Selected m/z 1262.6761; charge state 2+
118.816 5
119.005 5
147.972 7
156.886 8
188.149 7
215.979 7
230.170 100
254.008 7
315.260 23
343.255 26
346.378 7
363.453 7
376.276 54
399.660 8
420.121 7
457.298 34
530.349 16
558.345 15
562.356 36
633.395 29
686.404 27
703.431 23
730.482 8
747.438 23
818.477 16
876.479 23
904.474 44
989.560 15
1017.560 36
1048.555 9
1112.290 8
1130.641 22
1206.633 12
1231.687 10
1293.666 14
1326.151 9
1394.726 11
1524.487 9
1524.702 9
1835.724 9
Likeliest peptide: (tmt)-INTQW(diox)LLTSGTTEANAWK(tmt) 0.90
Calculated monoisotopic mass: 2523.3375 Da
Error: +0.1 ppm
Explained intensity: 80%
Bonds covered: 15 of 17
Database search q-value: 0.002
Source protein: Streptavidin (P22629)
Position in protein: 128-145
Protein's organism: Streptomyces avidinii
Residues whose order the peaks leave open: G10-T11, T12-E13
Marked peaks:
118.816 5 unassigned
119.005 5 unassigned
147.972 7 unassigned
156.886 8 unassigned
188.149 7 unassigned
215.979 7 unassigned
230.170 100 cleaved tag
254.008 7 unassigned
315.260 23 a1
343.255 26 b1
346.378 7 unassigned
363.453 7 unassigned
376.276 54 y1
399.660 8 unassigned
420.121 7 unassigned
457.298 34 b2
530.349 16 a3
558.345 15 b3
562.356 36 y2
633.395 29 y3
686.404 27 b4
703.431 23 unassigned
730.482 8 unassigned
747.438 23 y4
818.477 16 y5
876.479 23 a5
904.474 44 b5
989.560 15 a6
1017.560 36 b6
1048.555 9 y7
1112.290 8 unassigned
1130.641 22 b7
1206.633 12 y9
1231.687 10 b8
1293.666 14 y10
1326.151 9 unassigned
1394.726 11 y11
1524.487 9 unassigned
1524.702 9 unassigned
1835.724 9 unassigned

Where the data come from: Sample source (organism): Canis lupus familiaris. Digestion protease: trypsin. MS used: Orbitrap Fusion Lumos.